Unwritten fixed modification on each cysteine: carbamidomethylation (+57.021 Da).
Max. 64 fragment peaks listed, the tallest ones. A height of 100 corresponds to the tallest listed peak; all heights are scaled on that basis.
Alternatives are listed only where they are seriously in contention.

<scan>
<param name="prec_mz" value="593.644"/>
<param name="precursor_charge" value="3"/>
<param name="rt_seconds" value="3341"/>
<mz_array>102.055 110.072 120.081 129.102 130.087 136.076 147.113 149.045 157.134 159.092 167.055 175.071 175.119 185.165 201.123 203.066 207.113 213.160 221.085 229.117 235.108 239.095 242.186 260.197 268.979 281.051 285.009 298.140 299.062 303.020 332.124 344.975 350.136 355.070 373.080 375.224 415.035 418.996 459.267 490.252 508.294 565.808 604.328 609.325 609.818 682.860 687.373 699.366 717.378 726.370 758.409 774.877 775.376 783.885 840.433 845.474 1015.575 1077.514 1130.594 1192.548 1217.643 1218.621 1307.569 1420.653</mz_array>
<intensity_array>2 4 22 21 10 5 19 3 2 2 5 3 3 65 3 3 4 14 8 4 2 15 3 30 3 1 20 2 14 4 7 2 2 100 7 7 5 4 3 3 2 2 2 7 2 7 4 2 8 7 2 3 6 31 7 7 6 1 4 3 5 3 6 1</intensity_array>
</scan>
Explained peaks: 147.113 y1+ +K, 260.197 y2+ +L, 375.224 y3+ +D, 490.252 y4+ +D, 717.378 y6+ +NI, 845.474 y7+ +K, 1015.575 y9+ +GL, 508.294 y9++, 1130.594 y10+ +D, 565.808 y10++, 1217.643 y11+ +S, 609.325 y11++, 682.860 y12++ +F, 726.370 y13++ +S, 783.885 y14++ +N(+0.98), 840.433 y15++ +L, 213.160 b2+ +VL, 129.102 y1-H2O+, 130.087 y1-NH3+, 242.186 y2-H2O+, 699.366 y6-H2O+, 774.877 y14-H2O++, 775.376 y14-NH3++, 185.165 a2+, 175.071 internal N(+0.98)S-CO, 201.123 internal LN(+0.98)-CO, 203.066 internal N(+0.98)S, 207.113 internal SF-CO, 229.117 internal LN(+0.98), 235.108 internal SF, 332.124 internal N(+0.98)SF-H2O, 350.136 internal N(+0.98)SF, 120.081 Imm-F
First choice: VLN(+0.98)SFSDGLKNIDDLK (99%)
Modifications: deamidation on N3 | Monoisotopic mass: 1777.9098 Da | Bonds covered: 13 of 15

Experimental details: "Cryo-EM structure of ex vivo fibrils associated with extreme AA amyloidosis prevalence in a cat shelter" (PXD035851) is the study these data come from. Sample species: Felis catus. Experimental condition: strain: domestic short hair; material: kidney; health: AA amyloidosis with renal failure; setting: animal shelter. The proteins underwent trypsin digestion. Precursors were fragmented using HCD; instrument: Q Exactive.